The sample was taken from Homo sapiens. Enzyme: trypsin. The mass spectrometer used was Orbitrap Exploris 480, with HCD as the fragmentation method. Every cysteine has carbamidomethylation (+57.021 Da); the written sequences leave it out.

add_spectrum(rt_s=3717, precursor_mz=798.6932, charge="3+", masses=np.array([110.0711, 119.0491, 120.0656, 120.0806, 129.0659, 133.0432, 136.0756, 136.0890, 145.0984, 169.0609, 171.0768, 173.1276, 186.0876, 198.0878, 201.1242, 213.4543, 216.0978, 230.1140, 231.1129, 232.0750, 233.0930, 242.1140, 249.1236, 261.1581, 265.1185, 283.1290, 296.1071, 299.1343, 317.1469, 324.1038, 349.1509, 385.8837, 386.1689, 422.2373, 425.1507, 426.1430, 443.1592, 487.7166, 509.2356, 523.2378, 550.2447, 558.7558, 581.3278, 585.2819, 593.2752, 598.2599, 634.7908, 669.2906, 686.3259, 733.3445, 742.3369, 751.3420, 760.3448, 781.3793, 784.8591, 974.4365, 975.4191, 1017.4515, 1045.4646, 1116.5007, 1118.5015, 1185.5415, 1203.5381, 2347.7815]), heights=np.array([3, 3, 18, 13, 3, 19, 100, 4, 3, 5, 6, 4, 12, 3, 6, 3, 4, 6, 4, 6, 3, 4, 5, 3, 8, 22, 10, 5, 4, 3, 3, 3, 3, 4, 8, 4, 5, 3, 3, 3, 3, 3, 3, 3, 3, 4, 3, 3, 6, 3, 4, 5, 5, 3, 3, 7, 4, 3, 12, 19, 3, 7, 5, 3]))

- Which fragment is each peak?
  120.07: y1 | 283.13: y2 | 443.16: y3 | 186.09: b2 | 349.15: b3 | 585.28: b5 | 686.33: b6 | 974.44: b10 | 487.72: b10^2 | 1045.46: b11 | 523.24: b11^2 | 1116.50: b12 | 558.76: b12^2 | 1203.54: b13 | 760.34: b16^2 | 265.12: y2-H2O | 425.15: y3-H2O | 169.06: b2-NH3 | 550.24: b12-NH3^2 | 1185.54: b13-H2O | 593.28: b13-H2O^2 | 751.34: b16-H2O^2 | 129.07: int GA | 173.13: int SL-CO | 198.09: int QS-H2O | 201.12: int SL | 216.10: int QS | 230.11: int TQ | 231.11: int FT-H2O | 232.08: int AC | 249.12: int FT | 261.16: int LF | 296.11: int CY-CO | 299.13: int STQ-H2O | 317.15: int STQ | 324.10: int CY | 110.07: imm H | 120.08: imm F | 133.04: imm C(cam) | 136.08: imm Y

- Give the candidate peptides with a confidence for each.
  - GQYVHTGSSGAASTQSLFTACYT: almost certain, 99%

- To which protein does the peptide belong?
  Fructose-bisphosphate aldolase B (ALDOB, P05062), residues 341 to 363.

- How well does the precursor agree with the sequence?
  The deviation from the calculated m/z of 798.6937 is -0.7 ppm.